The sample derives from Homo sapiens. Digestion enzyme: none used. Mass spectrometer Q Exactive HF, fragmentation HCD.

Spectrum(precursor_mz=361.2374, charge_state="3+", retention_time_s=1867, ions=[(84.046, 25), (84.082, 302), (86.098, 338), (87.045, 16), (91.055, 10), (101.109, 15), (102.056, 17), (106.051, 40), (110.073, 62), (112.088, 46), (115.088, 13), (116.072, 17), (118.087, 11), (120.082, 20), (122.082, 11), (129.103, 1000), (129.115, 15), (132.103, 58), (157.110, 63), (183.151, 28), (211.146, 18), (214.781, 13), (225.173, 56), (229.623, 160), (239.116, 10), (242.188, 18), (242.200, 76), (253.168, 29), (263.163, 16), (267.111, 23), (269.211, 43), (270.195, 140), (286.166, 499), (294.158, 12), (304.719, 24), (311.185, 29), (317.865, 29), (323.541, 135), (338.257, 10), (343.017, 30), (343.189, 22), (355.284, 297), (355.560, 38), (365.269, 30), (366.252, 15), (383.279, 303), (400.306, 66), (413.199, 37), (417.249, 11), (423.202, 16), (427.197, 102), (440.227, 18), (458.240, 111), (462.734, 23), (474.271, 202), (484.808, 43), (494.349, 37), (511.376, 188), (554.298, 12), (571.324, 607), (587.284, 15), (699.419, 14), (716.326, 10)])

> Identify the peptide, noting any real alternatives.
RILKPGREL
Probability correct: 0.99
Alternatives: -

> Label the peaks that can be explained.
132.103 = y1+; 417.249 = y3+; 474.271 = y4+; 571.324 = y5+; 286.166 = y5++; 699.419 = y6+; 270.195 = b2+; 383.279 = b3+; 511.376 = b4+; 304.719 = b5++; 554.298 = y5-NH3+; 253.168 = b2-NH3+; 365.269 = b3-H2O+; 366.252 = b3-NH3+; 494.349 = b4-NH3+; 129.115 = a1+; 242.200 = a2+; 355.284 = a3+; 355.560 = parent-NH3+++; 242.188 = internal LK; 311.185 = internal PGR; 440.227 = internal PGRE; 84.046 = imm(E-H2O); 84.082 = imm(K-NH3); 86.098 = imm(L/I); 101.109 = imm(K); 102.056 = imm(E); 112.088 = imm(R-NH3)